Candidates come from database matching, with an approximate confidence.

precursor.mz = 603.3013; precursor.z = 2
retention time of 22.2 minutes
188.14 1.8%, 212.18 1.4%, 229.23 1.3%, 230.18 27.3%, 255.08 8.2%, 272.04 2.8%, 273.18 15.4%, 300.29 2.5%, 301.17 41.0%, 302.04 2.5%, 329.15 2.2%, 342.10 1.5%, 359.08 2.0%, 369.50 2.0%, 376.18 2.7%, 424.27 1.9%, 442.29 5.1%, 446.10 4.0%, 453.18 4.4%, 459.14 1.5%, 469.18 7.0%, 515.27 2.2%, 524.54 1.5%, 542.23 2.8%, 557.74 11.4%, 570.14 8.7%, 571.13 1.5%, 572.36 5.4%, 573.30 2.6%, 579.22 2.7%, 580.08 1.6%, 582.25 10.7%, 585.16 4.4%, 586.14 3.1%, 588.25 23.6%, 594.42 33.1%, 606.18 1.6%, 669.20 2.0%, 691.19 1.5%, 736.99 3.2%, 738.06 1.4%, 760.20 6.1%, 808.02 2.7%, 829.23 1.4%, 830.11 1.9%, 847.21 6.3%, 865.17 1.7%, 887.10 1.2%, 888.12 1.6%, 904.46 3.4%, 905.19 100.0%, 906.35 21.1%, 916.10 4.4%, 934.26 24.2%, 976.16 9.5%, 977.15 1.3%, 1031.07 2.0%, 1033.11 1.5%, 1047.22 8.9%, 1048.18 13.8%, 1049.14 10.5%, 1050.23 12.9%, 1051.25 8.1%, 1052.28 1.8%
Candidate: [+229.1629]-APAMC[+57.0215]SSPR
Confidence in the match: high, 99%
Mods: a TMT 6/10/11-plex tag on the N-terminus and carbamidomethylation on C5 | Calculated mass: 1204.5896 Da | Precursor mass error: -1.2 ppm | Explained intensity: 56% | Bonds covered: 5 of 8 | Measured neutral mass: 1204.588 Da
Fragment annotation: y2-NH3 at 255.08, y2 at 272.04, a1 at 273.18, b1 at 301.17, y3 at 359.08, y4 at 446.10, y8++ at 453.18, b3 at 469.18, b4-H2O at 582.25, precursor-H2O++ at 594.42, b5 at 760.20, b6 at 847.21, y8 at 905.19, y8 13C at 906.35, b7 at 934.26

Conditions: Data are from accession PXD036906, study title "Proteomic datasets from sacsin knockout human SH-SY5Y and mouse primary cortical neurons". The sample material stems from Mus musculus. The digest was prepared with trypsin. How were the ions fragmented? By CID. Fragment tolerance: 0.5 m/z.